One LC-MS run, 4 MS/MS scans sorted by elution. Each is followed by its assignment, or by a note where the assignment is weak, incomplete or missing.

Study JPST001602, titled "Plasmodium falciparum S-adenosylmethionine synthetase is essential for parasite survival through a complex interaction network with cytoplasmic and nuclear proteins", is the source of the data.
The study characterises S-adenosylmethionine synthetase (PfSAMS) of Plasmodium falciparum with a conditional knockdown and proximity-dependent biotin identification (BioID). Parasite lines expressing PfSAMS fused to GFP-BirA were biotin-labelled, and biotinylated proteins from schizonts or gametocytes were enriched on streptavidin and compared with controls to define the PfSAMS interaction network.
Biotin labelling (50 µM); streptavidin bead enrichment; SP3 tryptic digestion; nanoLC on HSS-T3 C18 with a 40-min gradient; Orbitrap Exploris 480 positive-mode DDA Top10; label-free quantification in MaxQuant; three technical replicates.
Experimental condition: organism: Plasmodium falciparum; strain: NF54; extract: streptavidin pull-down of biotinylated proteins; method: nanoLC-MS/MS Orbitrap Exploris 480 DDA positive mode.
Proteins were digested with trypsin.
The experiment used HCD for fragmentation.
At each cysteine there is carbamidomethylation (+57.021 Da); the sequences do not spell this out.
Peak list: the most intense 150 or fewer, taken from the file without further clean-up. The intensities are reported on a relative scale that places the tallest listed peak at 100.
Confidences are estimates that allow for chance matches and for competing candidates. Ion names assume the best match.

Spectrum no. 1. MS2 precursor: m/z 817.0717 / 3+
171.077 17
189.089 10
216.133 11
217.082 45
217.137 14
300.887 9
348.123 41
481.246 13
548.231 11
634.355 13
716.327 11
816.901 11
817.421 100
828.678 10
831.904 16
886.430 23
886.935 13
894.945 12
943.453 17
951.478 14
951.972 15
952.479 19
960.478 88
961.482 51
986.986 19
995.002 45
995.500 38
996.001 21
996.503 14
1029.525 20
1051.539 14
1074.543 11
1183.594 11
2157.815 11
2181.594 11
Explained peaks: y6 634.355, y9 960.478, y16++ 894.945, y17++ 951.478, y18++ 995.002, y19++ 1051.539, b2 217.082, b3 348.123, b5 548.231, y2-H2O 216.133, y9-NH3 943.453, y16-NH3++ 886.430, a2 189.089, y16-NH3++ isotope 886.935, y17++ isotope 951.972, y17++ 2nd isotope 952.479, y9 isotope 961.482, y18++ isotope 995.500, y18++ 2nd isotope 996.001, y18++ 3rd isotope 996.503
Rank 1: TDMLSLQNEESKIPNDKSANSK (tentative) / TDMLSIQNEESKIPNDKSANSK (tentative)
Observed mass: 2448.193 Da

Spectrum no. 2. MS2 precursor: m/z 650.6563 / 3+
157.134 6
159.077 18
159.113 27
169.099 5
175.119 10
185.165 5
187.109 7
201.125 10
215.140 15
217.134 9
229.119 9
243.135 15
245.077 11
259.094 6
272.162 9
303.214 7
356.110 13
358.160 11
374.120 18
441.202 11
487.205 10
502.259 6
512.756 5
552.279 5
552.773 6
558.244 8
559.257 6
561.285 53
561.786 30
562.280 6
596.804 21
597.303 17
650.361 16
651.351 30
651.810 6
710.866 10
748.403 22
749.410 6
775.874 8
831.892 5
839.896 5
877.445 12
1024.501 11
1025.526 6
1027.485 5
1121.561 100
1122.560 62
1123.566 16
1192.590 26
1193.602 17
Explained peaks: y1 175.119, y2 303.214, y6 748.403, y7 877.445, y8 1024.501, y8++ 512.756, y9 1121.561, y9++ 561.285, y10 1192.590, y10++ 596.804, y12++ 710.866, y14++ 839.896, b2 159.077, b3 272.162, y9-H2O++ 552.279, y9-NH3++ 552.773, int AP 169.099, int DI-CO 201.125, int IE-CO 215.140, int DI 229.119, int IE 243.135, int ED 245.077, int EE 259.094, int EED-H2O 356.110, int EDI 358.160, int EED 374.120, int IEED 487.205, y9++ isotope 561.786, y10++ isotope 597.303, y6 isotope 749.410, y9 isotope 1122.560, y9 2nd isotope 1123.566, y10 isotope 1193.602
Rank 1: SAIEEDIAPFETNTEKR (confident)
Calculated mass: 1948.9378 Da
Observed mass: 1948.947 Da

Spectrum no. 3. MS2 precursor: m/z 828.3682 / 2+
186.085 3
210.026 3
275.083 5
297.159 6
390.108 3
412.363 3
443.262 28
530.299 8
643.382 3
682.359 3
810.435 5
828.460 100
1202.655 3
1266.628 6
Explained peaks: y11 1266.628, b2 275.083, b3 390.108
Rank 1: NCDPNGPLMM[+15.9949]YISK (doubtful) / NCDPNGPLM[+15.9949]MYISK (doubtful)
Observed mass: 1654.722 Da

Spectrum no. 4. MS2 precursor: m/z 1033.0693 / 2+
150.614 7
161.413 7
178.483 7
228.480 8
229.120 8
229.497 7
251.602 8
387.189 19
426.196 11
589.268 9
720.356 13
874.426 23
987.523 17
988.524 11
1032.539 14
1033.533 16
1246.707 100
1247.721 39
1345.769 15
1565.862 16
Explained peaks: y12 1246.707, y13 1345.769, y15 1565.862, b4 387.189, b7 720.356, int ID 229.120
Rank 1: SAIDIGYVPGGGVTYLEIIK (tentative)
Observed mass: 2064.124 Da